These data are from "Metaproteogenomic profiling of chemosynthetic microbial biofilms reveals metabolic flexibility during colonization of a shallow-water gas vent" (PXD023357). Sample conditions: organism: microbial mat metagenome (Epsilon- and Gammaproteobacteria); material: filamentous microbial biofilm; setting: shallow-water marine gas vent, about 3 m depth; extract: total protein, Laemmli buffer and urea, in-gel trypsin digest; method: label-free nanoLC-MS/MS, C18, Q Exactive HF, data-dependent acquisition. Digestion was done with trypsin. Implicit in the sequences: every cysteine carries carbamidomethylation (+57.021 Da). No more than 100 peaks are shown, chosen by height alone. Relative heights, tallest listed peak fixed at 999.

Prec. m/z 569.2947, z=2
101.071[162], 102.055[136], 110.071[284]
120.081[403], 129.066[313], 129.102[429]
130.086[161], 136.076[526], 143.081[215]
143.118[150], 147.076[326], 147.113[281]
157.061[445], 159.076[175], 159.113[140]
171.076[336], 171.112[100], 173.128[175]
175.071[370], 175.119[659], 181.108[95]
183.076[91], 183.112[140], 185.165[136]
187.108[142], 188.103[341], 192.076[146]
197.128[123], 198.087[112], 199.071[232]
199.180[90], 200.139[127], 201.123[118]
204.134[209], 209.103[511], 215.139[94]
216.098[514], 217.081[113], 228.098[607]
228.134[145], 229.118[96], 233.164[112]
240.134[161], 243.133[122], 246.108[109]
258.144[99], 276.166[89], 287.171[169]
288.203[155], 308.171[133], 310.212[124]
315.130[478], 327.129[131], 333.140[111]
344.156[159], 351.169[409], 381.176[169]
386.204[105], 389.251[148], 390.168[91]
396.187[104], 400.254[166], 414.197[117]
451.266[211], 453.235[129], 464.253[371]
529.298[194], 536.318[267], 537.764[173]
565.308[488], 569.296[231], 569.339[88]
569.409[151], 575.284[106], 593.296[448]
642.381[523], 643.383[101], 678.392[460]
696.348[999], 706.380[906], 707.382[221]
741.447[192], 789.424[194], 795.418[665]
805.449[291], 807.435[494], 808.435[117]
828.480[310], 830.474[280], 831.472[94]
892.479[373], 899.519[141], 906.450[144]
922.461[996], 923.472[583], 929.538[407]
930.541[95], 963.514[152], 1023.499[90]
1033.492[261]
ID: SSASVLELM[+15.9949]GK
Certainty: near certain
Elemental formula: C47H84N12O18S | Monoisotopic mass: 1136.5747 Da | Intensity explained: 38% | Cleavages seen: 9 of 10 | Order taken from the database: none
Peak identities: imm(E) = 102.055, y(1)-H2O = 129.102, y(1)-NH3 = 130.086, a(2) = 147.076, y(1) = 147.113, b(2)-H2O = 157.061, b(2) = 175.071, y(2)-NH3 = 187.108, y(2) = 204.134, b(3)-H2O = 228.098, ASV-H2O internal = 240.134, b(3) = 246.108, ASV internal = 258.144, y(3)-CH4SO = 287.171, b(4)-H2O = 315.130, b(4) = 333.140, y(3) = 351.169, ELM[+15.9949] internal = 390.168, y(4)-CH4SO = 400.254, b(5)-H2O = 414.197, y(4) = 464.253, y(5)-CH4SO = 529.298, parent++ = 569.296, y(5)-H2O = 575.284, y(5) = 593.296, y(6)-CH4SO = 642.381, y(6)-CH4SO 13C = 643.383, y(6) = 706.380, y(6) 13C = 707.382, y(7)-CH4SO = 741.447, y(7) = 805.449, y(8)-CH4SO = 828.480, y(8) = 892.479, y(9)-CH4SO = 899.519, y(9) = 963.514